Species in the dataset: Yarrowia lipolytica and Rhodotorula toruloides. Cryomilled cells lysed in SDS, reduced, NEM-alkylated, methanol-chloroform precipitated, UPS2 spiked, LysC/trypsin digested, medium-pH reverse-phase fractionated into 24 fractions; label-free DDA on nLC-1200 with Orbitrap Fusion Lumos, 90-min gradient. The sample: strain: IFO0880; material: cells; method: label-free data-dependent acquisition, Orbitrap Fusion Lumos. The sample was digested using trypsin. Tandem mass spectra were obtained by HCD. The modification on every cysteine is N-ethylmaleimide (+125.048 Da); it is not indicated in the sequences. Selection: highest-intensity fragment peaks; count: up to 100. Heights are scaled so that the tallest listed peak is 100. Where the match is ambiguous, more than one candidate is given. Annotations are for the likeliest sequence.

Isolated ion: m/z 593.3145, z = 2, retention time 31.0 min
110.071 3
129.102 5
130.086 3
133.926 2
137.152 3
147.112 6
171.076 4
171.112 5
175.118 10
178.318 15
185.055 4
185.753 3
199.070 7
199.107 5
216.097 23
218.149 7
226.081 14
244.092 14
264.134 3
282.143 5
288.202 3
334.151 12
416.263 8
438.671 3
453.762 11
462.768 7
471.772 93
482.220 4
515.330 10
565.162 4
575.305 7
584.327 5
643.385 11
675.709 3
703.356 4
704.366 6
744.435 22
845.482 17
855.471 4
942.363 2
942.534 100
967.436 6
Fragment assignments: 171.11: internal PT-CO | 175.12: y1 | 199.11: internal PT | 216.10: a2 | 226.08: b2-H2O | 244.09: b2 | 288.20: y2 | 416.26: y3 | 462.77: y8-H2O²⁺ | 471.77: y8²⁺ | 515.33: y4 | 643.39: y5 | 744.44: y6 | 845.48: y7 | 942.53: y8
Rank 1: NEPTTQVQIR (confidence 0.99)
Modifications: none; Theoretical neutral mass: 1184.6149 Da; Intensity explained: 71%; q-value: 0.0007; Measured neutral mass: 1184.614 Da; Order not fixed by the main ion series: N1-E2